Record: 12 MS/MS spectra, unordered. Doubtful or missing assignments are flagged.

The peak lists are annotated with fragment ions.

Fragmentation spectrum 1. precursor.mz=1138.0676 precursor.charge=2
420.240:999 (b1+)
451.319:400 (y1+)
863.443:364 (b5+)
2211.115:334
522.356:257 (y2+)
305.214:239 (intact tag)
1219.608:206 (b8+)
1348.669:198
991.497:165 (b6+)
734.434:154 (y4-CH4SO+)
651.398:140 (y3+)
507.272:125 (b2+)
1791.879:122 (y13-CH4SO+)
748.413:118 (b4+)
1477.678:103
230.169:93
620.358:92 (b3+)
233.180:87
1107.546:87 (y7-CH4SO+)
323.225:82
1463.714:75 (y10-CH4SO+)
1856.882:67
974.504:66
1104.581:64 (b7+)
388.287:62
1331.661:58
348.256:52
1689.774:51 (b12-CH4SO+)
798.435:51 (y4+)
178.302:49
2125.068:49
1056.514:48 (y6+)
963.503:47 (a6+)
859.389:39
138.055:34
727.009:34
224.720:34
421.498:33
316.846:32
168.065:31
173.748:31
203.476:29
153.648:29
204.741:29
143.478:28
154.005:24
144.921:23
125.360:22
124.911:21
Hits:
- [TMTpro]-N[Deamidated]SLQDQLDEEM[Oxidation]EAK[TMTpro] (prob. 0.99)

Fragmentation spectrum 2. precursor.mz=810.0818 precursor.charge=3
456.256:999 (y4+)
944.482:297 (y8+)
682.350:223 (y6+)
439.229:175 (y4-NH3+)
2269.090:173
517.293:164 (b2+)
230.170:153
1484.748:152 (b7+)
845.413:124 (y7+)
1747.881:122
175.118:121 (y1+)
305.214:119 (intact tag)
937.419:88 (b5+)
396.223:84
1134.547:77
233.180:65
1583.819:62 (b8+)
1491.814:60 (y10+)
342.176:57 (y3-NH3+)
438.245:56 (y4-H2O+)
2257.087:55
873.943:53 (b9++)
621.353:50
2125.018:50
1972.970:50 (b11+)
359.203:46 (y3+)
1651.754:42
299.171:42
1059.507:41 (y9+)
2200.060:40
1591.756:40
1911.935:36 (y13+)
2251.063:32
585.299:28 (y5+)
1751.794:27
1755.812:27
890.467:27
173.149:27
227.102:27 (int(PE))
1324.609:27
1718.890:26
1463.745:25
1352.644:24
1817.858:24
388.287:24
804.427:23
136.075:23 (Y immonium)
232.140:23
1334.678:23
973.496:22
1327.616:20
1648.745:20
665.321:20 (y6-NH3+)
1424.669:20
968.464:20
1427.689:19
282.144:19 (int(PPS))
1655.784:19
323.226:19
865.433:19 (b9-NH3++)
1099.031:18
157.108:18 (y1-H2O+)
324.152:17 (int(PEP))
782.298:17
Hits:
- [TMTpro]-PDSW[Dioxidation]DK[TMTpro]DVYPEPPSR (prob. 0.85)

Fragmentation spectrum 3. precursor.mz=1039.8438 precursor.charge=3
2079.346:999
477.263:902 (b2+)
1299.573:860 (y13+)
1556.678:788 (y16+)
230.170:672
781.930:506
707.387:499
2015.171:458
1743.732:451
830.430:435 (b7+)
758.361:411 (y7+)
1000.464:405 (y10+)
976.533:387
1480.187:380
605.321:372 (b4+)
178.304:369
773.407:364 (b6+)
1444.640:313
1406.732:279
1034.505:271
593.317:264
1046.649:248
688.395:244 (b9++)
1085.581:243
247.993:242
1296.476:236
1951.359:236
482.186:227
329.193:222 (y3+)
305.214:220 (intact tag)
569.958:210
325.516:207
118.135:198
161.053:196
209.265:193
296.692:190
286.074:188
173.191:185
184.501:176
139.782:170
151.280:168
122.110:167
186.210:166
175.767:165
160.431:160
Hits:
- [TMTpro]-GDAGPAGP[Oxidation]K[TMTpro]GEP[Oxidation]GSP[Oxidation]GENGAP[Oxidation]GQMGPR (prob. 0.35)
- [TMTpro]-GDAGPAGP[Oxidation]K[TMTpro]GEP[Oxidation]GSP[Oxidation]GENGAPGQM[Oxidation]GPR (prob. 0.05)
The site of the modification is ambiguous.

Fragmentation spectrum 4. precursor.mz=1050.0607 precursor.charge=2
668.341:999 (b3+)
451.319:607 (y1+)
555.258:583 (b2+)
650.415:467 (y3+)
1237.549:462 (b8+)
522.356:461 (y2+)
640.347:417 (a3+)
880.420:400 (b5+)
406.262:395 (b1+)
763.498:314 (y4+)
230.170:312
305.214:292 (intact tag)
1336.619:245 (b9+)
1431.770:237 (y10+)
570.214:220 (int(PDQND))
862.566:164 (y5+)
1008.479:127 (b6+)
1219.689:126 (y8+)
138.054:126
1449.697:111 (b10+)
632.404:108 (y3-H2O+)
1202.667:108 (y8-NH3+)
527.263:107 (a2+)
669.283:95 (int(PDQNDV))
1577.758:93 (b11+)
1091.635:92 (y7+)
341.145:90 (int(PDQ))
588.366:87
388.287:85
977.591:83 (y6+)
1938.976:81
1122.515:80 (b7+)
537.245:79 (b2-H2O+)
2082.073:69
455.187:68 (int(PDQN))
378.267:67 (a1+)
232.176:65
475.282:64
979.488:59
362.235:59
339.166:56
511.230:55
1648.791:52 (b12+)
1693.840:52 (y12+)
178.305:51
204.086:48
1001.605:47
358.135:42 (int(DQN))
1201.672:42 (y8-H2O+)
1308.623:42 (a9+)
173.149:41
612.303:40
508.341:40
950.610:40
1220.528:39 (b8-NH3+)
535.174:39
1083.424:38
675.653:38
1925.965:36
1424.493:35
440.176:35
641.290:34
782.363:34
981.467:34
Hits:
- [+304.2071]-TC[+45.9877]LPDQNDVIQAK[+304.2071] (prob. 0.90)

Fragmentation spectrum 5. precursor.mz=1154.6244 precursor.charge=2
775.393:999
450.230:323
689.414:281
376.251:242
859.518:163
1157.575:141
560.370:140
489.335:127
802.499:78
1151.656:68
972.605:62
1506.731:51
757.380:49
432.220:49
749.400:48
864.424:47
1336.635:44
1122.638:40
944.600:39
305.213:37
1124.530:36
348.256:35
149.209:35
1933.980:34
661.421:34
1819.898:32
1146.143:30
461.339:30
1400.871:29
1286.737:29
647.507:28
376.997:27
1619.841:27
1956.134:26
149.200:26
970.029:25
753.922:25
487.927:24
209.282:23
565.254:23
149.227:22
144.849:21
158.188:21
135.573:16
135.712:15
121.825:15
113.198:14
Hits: no reliable match

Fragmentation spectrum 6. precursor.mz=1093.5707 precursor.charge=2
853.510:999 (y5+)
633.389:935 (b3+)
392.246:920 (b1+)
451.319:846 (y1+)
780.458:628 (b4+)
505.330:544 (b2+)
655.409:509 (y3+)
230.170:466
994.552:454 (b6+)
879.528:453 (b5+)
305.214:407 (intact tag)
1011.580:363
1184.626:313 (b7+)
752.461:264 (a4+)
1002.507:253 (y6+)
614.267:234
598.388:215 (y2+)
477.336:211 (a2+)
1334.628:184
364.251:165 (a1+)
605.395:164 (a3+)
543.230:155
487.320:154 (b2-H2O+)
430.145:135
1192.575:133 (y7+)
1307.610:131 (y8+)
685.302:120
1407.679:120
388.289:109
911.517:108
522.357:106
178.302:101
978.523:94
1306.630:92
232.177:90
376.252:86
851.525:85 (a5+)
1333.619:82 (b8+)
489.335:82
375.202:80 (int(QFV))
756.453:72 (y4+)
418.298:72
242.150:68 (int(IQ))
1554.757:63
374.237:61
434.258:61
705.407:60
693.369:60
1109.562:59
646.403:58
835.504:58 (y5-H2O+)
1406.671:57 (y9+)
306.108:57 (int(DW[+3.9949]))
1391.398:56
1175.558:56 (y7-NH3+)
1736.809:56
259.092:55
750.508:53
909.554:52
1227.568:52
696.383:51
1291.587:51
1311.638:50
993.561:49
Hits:
- [+304.2071]-SIQFVDW[+3.9949]C[+45.9877]PTGFK[+304.2071] (prob. 0.40)

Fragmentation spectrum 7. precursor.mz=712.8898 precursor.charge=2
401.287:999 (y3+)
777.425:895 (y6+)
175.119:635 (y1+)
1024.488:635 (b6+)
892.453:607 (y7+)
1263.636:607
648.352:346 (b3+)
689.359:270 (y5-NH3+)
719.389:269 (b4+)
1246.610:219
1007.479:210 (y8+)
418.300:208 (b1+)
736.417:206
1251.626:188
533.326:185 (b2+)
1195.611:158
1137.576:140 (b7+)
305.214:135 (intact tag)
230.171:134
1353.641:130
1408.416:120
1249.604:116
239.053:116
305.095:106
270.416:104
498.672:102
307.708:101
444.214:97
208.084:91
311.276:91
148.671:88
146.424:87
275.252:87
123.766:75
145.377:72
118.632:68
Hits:
- [TMTpro]-LDDAW[Trp->Kynurenin]DLLR (prob. 0.90)

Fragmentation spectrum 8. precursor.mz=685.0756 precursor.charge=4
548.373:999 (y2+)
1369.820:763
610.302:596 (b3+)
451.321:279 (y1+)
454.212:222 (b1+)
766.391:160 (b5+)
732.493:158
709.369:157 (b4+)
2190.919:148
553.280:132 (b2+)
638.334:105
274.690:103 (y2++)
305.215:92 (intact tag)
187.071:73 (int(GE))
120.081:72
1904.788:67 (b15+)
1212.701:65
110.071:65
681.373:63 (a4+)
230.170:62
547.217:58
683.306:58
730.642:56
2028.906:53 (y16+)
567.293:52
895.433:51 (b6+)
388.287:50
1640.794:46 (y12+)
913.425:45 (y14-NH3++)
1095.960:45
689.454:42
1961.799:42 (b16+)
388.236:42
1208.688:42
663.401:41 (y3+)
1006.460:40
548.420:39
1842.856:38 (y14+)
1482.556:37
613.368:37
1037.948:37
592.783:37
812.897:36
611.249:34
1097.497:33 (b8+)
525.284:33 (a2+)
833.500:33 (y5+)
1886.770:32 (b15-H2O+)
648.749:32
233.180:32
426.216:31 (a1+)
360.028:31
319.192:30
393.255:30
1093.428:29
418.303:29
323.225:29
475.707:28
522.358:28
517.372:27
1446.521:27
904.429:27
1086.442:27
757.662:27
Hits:
- [TMTpro]-C[Methylthio]VGVGESDGSIWNPDGIDPK[TMTpro] with a calcium ion in place of two protons (+37.947 Da); the site is not settled (prob. 0.40)

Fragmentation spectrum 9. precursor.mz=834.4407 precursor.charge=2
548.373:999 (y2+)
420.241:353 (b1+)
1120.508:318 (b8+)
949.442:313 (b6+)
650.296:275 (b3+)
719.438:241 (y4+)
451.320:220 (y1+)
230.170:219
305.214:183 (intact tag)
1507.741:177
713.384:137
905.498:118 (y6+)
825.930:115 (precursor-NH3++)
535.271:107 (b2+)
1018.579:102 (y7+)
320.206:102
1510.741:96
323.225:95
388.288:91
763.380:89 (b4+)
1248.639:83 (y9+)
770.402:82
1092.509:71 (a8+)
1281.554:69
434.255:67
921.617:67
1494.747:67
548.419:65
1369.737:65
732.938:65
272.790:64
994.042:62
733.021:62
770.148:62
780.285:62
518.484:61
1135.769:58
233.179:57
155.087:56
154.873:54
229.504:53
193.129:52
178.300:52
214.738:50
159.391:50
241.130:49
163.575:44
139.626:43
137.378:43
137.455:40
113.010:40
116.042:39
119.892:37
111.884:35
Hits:
- [TMTpro]-N[Deamidated]DDIADGNPK[TMTpro] (prob. 0.99)

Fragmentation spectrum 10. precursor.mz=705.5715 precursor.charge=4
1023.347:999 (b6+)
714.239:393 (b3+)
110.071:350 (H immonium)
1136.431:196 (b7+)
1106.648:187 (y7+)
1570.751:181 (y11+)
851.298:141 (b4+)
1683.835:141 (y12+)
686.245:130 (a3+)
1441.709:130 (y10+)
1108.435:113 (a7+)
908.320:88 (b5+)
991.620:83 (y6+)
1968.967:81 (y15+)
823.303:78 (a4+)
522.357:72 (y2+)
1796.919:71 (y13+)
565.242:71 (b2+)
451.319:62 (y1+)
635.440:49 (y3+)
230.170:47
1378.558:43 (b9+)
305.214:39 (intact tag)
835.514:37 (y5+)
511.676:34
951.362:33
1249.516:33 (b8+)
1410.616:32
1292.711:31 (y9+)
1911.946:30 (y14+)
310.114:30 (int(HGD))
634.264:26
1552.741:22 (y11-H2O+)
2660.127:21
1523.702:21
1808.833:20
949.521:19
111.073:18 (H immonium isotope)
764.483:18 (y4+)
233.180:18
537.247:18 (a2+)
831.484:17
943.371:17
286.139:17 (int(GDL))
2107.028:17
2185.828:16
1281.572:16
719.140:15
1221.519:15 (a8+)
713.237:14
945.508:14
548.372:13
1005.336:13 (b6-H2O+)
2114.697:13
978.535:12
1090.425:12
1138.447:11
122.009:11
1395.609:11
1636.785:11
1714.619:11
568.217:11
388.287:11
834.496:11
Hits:
- [+304.2071]-E[-18.0106]C[+45.9877]C[+45.9877]HGDLLEC[+45.9877]ADDRAELAK[+304.2071] (prob. 0.40)

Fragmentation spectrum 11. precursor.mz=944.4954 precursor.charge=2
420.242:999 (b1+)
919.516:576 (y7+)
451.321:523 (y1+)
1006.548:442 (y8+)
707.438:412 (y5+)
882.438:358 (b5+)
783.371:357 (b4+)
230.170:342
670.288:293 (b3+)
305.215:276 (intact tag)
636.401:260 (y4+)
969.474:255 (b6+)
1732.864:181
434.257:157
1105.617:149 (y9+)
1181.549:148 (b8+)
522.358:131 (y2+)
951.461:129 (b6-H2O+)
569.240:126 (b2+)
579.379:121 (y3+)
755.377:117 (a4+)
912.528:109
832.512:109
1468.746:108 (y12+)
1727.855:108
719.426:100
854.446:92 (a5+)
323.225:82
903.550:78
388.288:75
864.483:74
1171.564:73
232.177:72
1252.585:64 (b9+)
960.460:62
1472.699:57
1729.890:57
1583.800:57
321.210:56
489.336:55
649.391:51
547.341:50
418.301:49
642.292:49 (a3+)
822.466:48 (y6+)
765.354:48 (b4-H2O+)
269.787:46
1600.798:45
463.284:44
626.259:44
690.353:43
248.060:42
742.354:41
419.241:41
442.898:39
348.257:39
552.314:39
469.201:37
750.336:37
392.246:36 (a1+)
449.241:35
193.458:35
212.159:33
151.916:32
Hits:
- [+304.2071]-N[+0.9840]C[+45.9877]TIVSPDAGGAK[+304.2071] (prob. 0.90)

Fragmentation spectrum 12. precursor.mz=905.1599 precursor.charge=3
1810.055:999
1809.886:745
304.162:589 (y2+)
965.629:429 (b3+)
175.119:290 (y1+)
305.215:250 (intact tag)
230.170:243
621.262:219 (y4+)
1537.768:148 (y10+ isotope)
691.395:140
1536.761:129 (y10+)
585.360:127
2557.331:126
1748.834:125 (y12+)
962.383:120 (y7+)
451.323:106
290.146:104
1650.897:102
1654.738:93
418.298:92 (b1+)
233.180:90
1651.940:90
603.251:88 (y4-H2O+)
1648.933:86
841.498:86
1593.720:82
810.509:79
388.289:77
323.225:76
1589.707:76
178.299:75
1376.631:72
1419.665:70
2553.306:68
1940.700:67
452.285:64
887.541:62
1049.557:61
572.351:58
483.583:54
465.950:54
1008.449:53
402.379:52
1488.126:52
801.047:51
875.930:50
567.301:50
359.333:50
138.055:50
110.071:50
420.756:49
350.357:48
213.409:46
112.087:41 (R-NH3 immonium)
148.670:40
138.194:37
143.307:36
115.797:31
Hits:
- [TMTpro]-IK[TMTpro]DPDAAK[TMTpro]PEDW[Oxidation]DER (prob. 0.75)

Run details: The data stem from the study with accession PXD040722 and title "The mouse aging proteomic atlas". Taxonomy: Mus musculus. Proteolysis: trypsin. The instrument used was Orbitrap Fusion Lumos.